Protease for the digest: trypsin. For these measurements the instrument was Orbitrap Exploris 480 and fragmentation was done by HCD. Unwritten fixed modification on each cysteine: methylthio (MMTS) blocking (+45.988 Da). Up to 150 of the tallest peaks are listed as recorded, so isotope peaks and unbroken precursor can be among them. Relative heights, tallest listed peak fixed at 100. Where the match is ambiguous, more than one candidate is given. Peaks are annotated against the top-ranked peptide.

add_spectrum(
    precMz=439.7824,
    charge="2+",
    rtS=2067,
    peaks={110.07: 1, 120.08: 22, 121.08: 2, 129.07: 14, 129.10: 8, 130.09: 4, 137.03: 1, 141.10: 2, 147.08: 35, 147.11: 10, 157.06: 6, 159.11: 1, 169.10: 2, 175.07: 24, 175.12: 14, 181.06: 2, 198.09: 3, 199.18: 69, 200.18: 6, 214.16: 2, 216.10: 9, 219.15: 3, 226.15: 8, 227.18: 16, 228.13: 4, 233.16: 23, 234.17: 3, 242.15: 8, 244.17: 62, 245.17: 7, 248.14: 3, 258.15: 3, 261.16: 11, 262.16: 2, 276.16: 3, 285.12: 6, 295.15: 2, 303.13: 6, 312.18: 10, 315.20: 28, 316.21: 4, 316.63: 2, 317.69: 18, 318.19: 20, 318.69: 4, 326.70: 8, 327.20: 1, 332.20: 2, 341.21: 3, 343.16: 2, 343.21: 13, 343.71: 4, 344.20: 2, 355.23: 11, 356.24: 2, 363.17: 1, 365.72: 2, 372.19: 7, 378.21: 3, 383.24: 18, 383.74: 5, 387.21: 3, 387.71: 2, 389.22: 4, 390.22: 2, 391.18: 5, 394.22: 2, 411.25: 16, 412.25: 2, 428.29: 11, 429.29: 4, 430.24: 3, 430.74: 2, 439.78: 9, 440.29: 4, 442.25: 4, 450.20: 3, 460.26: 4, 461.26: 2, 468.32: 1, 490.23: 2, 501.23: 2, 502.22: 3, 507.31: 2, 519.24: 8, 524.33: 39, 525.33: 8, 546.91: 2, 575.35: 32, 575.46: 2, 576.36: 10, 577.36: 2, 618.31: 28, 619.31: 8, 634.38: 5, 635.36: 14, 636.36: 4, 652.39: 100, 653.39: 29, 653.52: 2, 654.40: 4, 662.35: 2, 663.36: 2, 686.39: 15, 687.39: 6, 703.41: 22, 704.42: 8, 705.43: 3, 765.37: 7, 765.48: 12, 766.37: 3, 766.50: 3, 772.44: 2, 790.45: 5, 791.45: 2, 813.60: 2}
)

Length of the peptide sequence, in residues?
Its length is 7 residues.

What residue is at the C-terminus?
Arginine [R].

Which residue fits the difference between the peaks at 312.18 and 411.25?
The interval measures 99.07 and matches valine (V), residue mass 99.07.

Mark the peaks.
  652.39 y5
  199.18 a2
  524.33 y4
  653.39 y5 isotope
  318.19 y5-NH3(2+)
  383.24 y6(2+)
  227.18 b2
  411.25 y3
  635.36 y5-NH3
  175.12 y1
  765.48 y6
  355.23 b3
  312.18 y2
  439.78 precursor(2+)
  525.33 y4 isotope
  326.70 y5(2+)
  200.18 a2 isotope
  383.74 y6(2+) isotope
  318.69 y5-NH3(2+) isotope
  440.29 precursor(2+) isotope
  654.40 y5 2nd isotope
  636.36 y5-NH3 isotope
  295.15 y2-NH3
  412.25 y3 isotope
  356.24 b3 isotope
  507.31 y4-NH3
  394.22 y3-NH3
  110.07 immonium H
  327.20 y5(2+) isotope
  468.32 b4

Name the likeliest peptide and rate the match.
IIQLVHR (near certain, 99%)

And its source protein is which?
Diphosphomevalonate decarboxylase (Mvd, Q62967), residues 285 to 291.